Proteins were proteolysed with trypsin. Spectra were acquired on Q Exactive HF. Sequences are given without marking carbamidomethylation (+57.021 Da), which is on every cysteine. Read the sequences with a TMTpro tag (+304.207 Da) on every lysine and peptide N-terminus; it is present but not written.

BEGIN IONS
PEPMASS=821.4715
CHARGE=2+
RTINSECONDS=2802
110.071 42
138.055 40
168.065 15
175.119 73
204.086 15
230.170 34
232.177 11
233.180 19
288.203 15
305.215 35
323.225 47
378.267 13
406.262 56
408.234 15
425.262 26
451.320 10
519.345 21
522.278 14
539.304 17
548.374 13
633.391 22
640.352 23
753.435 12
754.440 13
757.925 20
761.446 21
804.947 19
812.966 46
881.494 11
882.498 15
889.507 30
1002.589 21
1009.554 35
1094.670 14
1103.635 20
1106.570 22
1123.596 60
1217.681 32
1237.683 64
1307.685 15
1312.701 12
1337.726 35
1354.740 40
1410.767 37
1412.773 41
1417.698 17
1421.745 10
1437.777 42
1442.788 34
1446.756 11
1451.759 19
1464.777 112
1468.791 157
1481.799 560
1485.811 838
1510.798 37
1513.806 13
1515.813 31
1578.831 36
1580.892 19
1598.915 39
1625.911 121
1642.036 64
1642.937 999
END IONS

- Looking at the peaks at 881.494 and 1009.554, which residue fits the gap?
  They sit 128.060 apart, and that matches glutamine (Q) (residue mass 128.059).

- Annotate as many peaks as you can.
  110.071 [immonium H]; 175.119 [y1]; 288.203 [y2]; 305.215 [tag ion]; 378.267 [a1]; 406.262 [b1]; 408.234 [y3-NH3]; 425.262 [y3]; 519.345 [b2]; 522.278 [y4-NH3]; 539.304 [y4]; 633.391 [b3]; 640.352 [y5]; 753.435 [y6]; 761.446 [b4]; 812.966 [p-NH3++]; 881.494 [y7]; 889.507 [b5]; 1002.589 [b6]; 1009.554 [y8]; 1103.635 [b7]; 1106.570 [y9-NH3]; 1123.596 [y9]; 1217.681 [b8]; 1354.740 [b9]

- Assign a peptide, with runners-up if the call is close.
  {"TLNQQLTNHIR": "99%"}

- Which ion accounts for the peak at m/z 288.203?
  What appears at m/z 288.203 is y2, namely the last 2 residues (IR), charge 1+.

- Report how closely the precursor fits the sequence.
  Expected m/z 821.4714; deviation +0.1 ppm.

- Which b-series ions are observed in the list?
  b1, b2, b3, b4, b5, b6, b7, b8 and b9.